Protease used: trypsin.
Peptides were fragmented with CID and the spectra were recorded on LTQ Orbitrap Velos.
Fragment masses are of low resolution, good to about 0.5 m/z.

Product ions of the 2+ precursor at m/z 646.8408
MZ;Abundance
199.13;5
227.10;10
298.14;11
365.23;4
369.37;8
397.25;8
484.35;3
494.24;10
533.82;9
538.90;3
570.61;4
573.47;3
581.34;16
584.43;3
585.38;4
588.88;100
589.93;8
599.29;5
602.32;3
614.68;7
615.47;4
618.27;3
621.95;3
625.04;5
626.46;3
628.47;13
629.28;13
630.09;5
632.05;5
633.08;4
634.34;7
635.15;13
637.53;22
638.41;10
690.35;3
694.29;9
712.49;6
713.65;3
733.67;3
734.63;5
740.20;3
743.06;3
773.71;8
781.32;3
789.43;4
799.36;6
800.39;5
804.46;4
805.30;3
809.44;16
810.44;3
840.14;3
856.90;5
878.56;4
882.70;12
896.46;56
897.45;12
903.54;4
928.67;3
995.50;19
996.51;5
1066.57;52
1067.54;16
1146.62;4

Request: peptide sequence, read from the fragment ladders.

A precursor at m/z 646.8408 with charge 2+ means a neutral mass of 1291.667 Da.

y-ion series, C-terminus onward, starting at 19.018 (water plus a proton):
y? 365.23: +346.21 = a gap, left open
y? 494.24: +129.01 = E
y? 694.29: +200.05 = a gap that fits A + E, or C + P, or L/I + S, or T + V (order open)
y? 809.44: +115.15 = D
y? 896.46: +87.02 = S
y? 995.50: +99.04 = V
y? 1066.57: +71.07 = A
From the final y ion to the whole peptide (MH+): 226.10 = a gap that fits E + P, or L/I + L/I (order open)

b ladder, read from the N-terminal end, beginning with a proton (1.007):
b2 227.10: +226.09 = a gap that fits E + P, or L/I + L/I (order open)
b3 298.14: +71.04 = A
b4 397.25: +99.11 = V
b5 484.35: +87.10 = S
b6 599.29: +114.94 = D
b7 712.49: +113.20 = L/I
b8 799.36: +86.87 = S
b9 928.67: +129.31 = E
b11 1146.62: +217.95 = a gap that fits A + F, or A + M(+15.99), or C + D, or M + S (order open)
Subtract the last b ion from the whole peptide (MH+, less water): 128.04 = K/Q

Reading, N- to C-terminus: <gap 226.09>AVSDLSE<gap 217.95>(K/Q) (unresolved stretches are given as masses). L is written for L/I.

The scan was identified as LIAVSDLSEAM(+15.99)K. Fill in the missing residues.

The gap of 226.09 is LI, calculated 226.168.
The gap of 217.95 is AM(+15.99), calculated 218.073.
Peptide mass: 1291.669 Da (calculated).

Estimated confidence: 0.99
Annotation:
y(3): 365.23
y(4): 494.24
y(6): 694.29
y(7): 809.44
y(8): 896.46
y(9): 995.50
y(10): 1066.57
y(10)++: 533.82
b(2): 227.10
b(3): 298.14
b(4): 397.25
b(5): 484.35
b(6): 599.29
b(7): 712.49
b(8): 799.36
b(9): 928.67
b(11): 1146.62
b(8)-H2O: 781.32
a(2): 199.13
a(4): 369.37
y(5) or b(6)-H2O: 581.34
b(7) M+1: 713.65
y(7) M+1: 810.44
y(8) M+1: 897.45
y(9) M+1: 996.51
y(10) M+1: 1067.54